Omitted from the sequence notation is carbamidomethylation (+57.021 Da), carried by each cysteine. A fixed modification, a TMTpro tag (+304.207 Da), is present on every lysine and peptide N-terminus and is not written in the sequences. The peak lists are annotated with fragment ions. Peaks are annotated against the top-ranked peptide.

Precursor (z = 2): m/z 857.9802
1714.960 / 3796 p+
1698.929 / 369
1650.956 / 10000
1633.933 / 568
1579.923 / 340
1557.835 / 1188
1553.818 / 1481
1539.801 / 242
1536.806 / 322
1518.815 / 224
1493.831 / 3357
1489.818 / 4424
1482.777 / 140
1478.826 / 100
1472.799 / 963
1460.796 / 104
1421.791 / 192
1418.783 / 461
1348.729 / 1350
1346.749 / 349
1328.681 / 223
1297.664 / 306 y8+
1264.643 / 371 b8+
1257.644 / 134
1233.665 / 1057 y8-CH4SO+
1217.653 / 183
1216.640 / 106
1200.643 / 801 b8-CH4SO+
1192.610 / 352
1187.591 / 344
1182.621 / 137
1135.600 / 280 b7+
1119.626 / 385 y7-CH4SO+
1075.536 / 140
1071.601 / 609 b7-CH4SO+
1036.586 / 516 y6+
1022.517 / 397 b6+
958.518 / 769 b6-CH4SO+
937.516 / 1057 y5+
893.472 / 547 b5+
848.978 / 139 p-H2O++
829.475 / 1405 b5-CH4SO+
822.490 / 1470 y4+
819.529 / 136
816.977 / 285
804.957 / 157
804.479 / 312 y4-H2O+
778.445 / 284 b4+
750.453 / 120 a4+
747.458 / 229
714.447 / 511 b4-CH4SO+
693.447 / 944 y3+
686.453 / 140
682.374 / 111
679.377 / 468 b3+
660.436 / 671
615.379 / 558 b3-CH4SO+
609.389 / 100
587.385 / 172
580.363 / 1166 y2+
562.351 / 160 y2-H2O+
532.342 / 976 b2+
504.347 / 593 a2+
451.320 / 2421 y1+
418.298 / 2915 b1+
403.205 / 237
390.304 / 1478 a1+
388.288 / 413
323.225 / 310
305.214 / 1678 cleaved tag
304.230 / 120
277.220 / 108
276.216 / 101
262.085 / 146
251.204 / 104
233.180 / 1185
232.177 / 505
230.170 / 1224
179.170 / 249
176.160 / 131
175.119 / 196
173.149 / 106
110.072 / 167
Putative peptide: INM(+15.99)VDELEK
Match confidence: very high, 99%
Modifications: oxidation on M3
Molecular formula: C62[13C]14H129N13[15N]4O24S
Mass error: -0.6 ppm
Bond coverage: 8 of 8
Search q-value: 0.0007
Measured neutral mass: 1713.946 Da

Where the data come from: Source species: Python bivittatus. Sample conditions: material: heart ventricle tissue; mixed: pooled feeding timepoints (TMT multiplex). Protein cleavage by trypsin. Mass spectrometer used: Q Exactive HF-X. Processing: isotope clusters collapsed and converted to charge 1; other peaks left as measured.